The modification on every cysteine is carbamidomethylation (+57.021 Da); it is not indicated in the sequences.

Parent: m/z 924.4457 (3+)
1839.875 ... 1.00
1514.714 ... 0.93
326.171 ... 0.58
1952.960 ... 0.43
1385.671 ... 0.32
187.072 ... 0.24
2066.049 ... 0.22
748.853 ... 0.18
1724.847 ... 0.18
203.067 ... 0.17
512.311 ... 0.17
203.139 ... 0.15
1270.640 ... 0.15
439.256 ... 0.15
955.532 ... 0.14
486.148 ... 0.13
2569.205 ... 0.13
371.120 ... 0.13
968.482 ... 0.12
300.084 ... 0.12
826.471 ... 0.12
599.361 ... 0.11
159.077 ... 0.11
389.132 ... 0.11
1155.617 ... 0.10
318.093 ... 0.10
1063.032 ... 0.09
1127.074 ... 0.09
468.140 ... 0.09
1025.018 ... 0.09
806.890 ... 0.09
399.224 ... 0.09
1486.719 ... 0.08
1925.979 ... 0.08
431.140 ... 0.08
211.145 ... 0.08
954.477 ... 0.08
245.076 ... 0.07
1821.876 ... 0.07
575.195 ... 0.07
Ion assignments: 159.08 is int. GE-CO, 187.07 is int. GE, 203.07 is int. DS, 203.14 is y2, 211.15 is int. PL, 245.08 is int. ED, 300.08 is int. DSD-H2O, 318.09 is int. DSD, 326.17 is int. PLD, 389.13 is int. GEDS, 399.22 is int. DLLG, 431.14 is int. AEDD, 439.26 is int. PLDL, 599.36 is b5, 748.85 is b13-H2O++, 955.53 is b8, 1025.02 is b18-NH3++, 1155.62 is b10, 1270.64 is b11, 1385.67 is b12, 1486.72 is a13, 1514.71 is b13, 1724.85 is b15, 1821.88 is b16-H2O, 1839.88 is b16, 1952.96 is b17, 2066.05 is b18, 2569.21 is b23
Potential peptides:
#1 AKRKDVEQAEDDEPLDLLGEDSDAL: highly likely
Chemical formula: C115H187N31O48
Calculated mass: 2770.3145 Da
Precursor mass error: +0.3 ppm
Bonds covered: 11 of 24
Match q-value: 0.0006
Protein: Pescadillo homolog (lpd-7, Q95Y89)
Taxon: Caenorhabditis elegans
Measured neutral mass: 2770.315 Da
Order not fixed by the main ion series: A1-D5, V6-Q8, A9-E10, P14-L15, G19-D23, A24-L25

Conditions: Taxon: Caenorhabditis elegans. Experimental condition: strain: syp-4::ha(ie29); gfp::cosa-1(meIs8); genotype: HA-tagged SYP-4, GFP-tagged COSA-1; material: meiotic nuclei from germline; time: young adult (48 hours after L1); medium: peptone-enriched nematode growth medium with E. coli OP50; treatment: bait: anti-HA antibody (SYP-4::HA); extract: anti-HA immunoprecipitation, in-gel digestion. The digest was prepared with chymotrypsin.